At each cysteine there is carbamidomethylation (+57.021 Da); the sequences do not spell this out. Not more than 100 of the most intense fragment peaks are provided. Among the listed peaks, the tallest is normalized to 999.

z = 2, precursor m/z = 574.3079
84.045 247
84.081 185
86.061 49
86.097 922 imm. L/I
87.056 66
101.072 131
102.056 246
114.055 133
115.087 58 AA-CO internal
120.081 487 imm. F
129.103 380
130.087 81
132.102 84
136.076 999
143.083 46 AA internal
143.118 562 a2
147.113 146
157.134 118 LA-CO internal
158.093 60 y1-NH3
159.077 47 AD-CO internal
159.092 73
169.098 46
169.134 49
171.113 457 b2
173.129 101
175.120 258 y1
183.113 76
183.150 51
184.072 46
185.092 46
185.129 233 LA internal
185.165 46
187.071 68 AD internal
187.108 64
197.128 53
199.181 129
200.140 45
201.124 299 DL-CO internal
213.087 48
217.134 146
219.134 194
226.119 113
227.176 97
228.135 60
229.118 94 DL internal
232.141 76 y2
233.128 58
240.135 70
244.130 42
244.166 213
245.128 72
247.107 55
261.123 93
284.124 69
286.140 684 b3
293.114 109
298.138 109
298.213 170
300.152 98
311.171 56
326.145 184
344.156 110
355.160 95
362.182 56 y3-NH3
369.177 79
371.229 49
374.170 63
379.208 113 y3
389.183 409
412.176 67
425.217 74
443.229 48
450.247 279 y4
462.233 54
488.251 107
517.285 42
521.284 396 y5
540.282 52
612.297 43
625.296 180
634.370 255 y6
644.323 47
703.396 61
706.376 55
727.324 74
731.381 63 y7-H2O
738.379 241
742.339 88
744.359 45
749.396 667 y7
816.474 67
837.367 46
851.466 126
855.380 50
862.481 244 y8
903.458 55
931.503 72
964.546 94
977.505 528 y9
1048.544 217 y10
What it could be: {"VADLS[Formyl]LAAFGR": "90%"}
PTMs: formylation on S5 | Formula: C51H82N14O16 | Calculated monoisotopic mass: 1146.6033 Da | Error: -1.8 ppm | Bond coverage: 10 of 10 | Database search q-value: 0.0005 | Protein: Adenosylhomocysteinase (SMACR_03032, A0A8S8ZTV9) | Position in protein: 10-20 | Stretches of unproven order: none

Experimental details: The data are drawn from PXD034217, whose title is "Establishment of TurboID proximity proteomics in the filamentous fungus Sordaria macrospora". Sample origin: Sordaria macrospora. The sample: material: mycelium; medium: Sordaria Westergaard's medium with 50 nM biotin and 40 mg/L arginine; time: 4 days growth; treatment: biotin boost 10 µM, 30 min; extract: biotin affinity purification (Strep-Tactin). The peptides come from proteins digested with trypsin. The measurements were made on Q Exactive HF. Fragment m/z values are singly charged equivalents where a charge could be assigned, and as recorded otherwise.